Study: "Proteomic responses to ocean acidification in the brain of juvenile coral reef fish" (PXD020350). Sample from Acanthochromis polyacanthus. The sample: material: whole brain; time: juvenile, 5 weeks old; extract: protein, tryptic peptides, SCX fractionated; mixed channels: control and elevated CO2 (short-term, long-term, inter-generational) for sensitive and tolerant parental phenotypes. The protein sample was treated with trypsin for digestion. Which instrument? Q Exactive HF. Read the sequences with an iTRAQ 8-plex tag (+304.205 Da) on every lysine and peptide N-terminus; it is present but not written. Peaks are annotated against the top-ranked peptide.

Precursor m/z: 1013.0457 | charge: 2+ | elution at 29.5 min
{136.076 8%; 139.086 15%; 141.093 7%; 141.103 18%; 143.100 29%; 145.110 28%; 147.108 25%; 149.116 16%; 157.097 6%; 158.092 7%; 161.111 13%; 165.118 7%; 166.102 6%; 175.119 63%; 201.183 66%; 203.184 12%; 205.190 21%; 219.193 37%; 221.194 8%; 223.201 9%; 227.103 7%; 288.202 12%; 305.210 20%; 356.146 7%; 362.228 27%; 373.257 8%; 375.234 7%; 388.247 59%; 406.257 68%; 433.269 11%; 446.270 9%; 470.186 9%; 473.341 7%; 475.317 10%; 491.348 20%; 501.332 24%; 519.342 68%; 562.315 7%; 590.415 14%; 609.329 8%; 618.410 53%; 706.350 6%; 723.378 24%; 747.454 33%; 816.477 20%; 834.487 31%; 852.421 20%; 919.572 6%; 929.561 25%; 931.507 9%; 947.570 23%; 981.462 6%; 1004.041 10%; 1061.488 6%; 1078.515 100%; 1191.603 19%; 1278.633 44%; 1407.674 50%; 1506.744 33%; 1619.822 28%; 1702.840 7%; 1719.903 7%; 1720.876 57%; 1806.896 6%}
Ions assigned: 175.12 = y1, 288.20 = y2, 375.23 = y3, 446.27 = y4, 609.33 = y5, 723.38 = y6, 852.42 = y7, 981.46 = y8, 1078.52 = y9, 1191.60 = y10, 1278.63 = y11, 1407.67 = y12, 1506.74 = y13, 1619.82 = y14, 406.26 = b1, 519.34 = b2, 618.41 = b3, 747.45 = b4, 834.49 = b5, 947.57 = b6, 158.09 = y1-17, 706.35 = y6-17, 1061.49 = y9-17, 501.33 = b2-18, 816.48 = b5-18, 929.56 = b6-18, 491.35 = a2, 590.42 = a3, 919.57 = a6, 1004.04 = precursor-18^2+, 227.10 = internal PE, 356.15 = internal PEE, 470.19 = internal PEEN, 136.08 = Y immonium, 305.21 = cleaved tag
Likeliest peptide: TLVESLPEENYASLR [secure]
Calculated monoisotopic mass: 2024.0733 Da | Precursor error: +1.8 ppm | Intensity explained: 62% | Bond coverage: 14 of 14 | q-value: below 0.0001 | Measured neutral mass: 2024.077 Da